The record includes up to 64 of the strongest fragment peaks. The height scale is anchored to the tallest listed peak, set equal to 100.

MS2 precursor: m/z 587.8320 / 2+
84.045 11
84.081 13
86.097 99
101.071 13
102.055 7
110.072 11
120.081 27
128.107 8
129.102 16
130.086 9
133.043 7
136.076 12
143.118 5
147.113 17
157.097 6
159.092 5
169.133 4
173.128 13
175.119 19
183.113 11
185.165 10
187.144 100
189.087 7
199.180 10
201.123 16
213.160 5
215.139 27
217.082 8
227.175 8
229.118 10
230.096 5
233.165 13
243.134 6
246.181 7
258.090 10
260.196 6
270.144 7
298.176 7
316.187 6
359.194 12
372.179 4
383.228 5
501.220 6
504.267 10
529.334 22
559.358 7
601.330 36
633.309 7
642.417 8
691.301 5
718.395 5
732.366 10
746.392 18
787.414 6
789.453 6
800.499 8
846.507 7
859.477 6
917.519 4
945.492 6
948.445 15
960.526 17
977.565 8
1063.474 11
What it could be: {"TITILEEEVK": 0.99}
PTMs: none; Formula: C52H91N11O19; Precursor error: +0.2 ppm; Share of listed intensity explained: 47%; Cleavages seen: 7 of 9; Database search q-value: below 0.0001; Neutral mass: 1173.649 Da; Order not fixed by the main ion series: T1-I2
Matched peaks:
- immonium E-H2O, 84.045
- immonium K-NH3, 84.081
- immonium L/I, 86.097
- immonium E, 102.055
- y(1)-H2O, 129.102
- y(1)-NH3, 130.086
- y(1), 147.113
- a(2), 187.144
- b(2), 215.139
- y(2), 246.181
- b(3)-H2O, 298.176
- b(3), 316.187
- internal-LEE, 372.179
- internal-LEEE, 501.220
- y(4), 504.267
- y(5), 633.309
- y(6), 746.392
- y(7), 859.477
- y(8), 960.526

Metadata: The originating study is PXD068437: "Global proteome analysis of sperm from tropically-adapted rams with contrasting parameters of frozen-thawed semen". Material from Ovis aries was analysed. Experimental condition: strain: hair sheep. Protease: trypsin. Mass spectrometer: Q Exactive Plus.